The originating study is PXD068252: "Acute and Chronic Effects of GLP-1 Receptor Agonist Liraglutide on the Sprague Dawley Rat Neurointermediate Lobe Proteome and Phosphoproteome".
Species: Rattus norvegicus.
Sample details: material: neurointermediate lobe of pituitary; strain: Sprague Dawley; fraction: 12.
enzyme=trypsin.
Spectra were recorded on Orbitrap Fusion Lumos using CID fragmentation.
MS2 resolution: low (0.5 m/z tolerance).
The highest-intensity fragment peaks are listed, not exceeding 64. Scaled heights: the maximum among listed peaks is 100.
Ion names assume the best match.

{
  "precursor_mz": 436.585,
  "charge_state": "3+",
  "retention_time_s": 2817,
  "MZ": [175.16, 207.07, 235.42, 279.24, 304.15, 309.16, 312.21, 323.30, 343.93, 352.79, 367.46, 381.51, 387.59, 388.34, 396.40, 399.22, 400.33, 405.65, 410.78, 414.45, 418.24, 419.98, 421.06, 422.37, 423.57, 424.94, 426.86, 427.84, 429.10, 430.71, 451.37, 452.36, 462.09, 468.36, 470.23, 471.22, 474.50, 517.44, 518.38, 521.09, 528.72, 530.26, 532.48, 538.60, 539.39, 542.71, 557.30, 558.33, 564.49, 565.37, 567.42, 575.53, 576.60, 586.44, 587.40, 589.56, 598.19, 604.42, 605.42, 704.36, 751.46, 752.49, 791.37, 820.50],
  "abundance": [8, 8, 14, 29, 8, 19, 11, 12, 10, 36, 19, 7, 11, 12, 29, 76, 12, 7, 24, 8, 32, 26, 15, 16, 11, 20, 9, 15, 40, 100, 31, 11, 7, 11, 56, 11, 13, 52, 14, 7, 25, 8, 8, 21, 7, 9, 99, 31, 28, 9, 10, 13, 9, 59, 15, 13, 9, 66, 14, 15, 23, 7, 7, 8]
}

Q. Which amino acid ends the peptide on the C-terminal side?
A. That is arginine (R).

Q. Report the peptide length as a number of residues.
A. The peptide has 9 residues.

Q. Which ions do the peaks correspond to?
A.
- 175.16: y1
- 312.21: y2
- 399.22: y3
- 470.23: y4
- 557.30: y5
- 279.24: y5++
- 704.36: y6
- 352.79: y6++
- 791.37: y7
- 396.40: y7++
- 418.24: b1
- 517.44: b2
- 604.42: b3
- 751.46: b4
- 419.98: b5++
- 567.42: b8++
- 586.44: b3-H2O
- 820.50: b5-H2O
- 410.78: b5-H2O++
- 430.71: precursor-H2O+++
- 400.33: y3 iso1
- 471.22: y4 iso1
- 518.38: b2 iso1
- 558.33: y5 iso1
- 587.40: b3-H2O iso1
- 605.42: b3 iso1
- 752.49: b4 iso1

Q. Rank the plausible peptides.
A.
1. [TMTpro]-LVSFSASHR: 0.99

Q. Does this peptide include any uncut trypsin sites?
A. None were missed.

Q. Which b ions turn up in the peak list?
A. b1, b2, b3, b4, b5 and b8.